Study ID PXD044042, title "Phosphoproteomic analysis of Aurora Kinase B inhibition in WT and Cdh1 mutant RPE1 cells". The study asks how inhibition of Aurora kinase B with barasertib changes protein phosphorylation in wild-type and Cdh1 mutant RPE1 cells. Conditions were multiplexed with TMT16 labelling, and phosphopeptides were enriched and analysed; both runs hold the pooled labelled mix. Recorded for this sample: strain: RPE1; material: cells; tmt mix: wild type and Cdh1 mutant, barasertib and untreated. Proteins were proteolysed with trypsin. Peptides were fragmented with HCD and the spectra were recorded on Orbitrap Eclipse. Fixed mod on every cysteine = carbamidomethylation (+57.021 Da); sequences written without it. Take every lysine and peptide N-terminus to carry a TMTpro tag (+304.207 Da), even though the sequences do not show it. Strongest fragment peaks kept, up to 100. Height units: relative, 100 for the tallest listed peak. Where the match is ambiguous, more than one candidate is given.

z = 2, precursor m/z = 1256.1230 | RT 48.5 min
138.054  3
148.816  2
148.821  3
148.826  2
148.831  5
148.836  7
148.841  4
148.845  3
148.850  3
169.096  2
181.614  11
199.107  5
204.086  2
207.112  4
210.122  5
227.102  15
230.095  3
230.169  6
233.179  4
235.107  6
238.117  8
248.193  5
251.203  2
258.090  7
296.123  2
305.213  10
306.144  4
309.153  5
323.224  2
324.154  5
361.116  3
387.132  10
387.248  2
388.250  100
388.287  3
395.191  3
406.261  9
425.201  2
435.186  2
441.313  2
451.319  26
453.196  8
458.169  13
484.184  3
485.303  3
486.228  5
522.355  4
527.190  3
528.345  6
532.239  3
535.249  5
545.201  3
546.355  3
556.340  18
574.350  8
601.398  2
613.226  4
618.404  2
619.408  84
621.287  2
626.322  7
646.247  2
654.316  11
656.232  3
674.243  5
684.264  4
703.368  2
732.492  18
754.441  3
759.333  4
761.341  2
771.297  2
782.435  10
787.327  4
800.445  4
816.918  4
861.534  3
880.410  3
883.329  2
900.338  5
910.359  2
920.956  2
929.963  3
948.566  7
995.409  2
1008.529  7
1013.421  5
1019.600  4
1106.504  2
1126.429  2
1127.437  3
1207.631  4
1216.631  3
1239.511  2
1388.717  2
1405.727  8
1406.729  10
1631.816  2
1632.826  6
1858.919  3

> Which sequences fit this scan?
{"T[+79.9663]PAPEPEPCEASELPAK": "near certain, 99%"}

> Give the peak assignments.
305.213 [tag ion]; 306.144 [int. PEP-H2O]; 324.154 [int. PEP]; 361.116 [int. CEA]; 387.132 [int. EPC]; 395.191 [int. PAPE]; 451.319 [y1]; 453.196 [int. PEPE]; 458.169 [int. PCEA]; 484.184 [int. PEPC]; 485.303 [b2-H3PO4]; 486.228 [b1]; 522.355 [y2]; 545.201 [int. PCEAS]; 556.340 [b3-H3PO4]; 601.398 [y3-H2O]; 613.226 [int. PEPCE]; 619.408 [y3]; 621.287 [int. PAPEPE]; 626.322 [a3]; 654.316 [b3]; 674.243 [int. PCEASE]; 684.264 [int. PEPCEA]; 703.368 [y10++]; 732.492 [y4]; 782.435 [b5-H3PO4]; 861.534 [y5]; 880.410 [b5]; 920.956 [y14-NH3++]; 948.566 [y6]; 1008.529 [b7-H3PO4]; 1019.600 [y7]; 1106.504 [b7]; 1405.727 [y10]; 1406.729 [y10 M+1]; 1631.816 [y12]

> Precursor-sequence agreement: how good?
With a calculated m/z of 1256.1203, the error comes to +2.1 ppm.

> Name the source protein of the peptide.
Cip1-interacting zinc finger protein (CIZ1, Q9ULV3), residues 244 to 260.

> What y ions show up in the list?
y1, y2, y3, y4, y5, y6, y7, y10 and y12.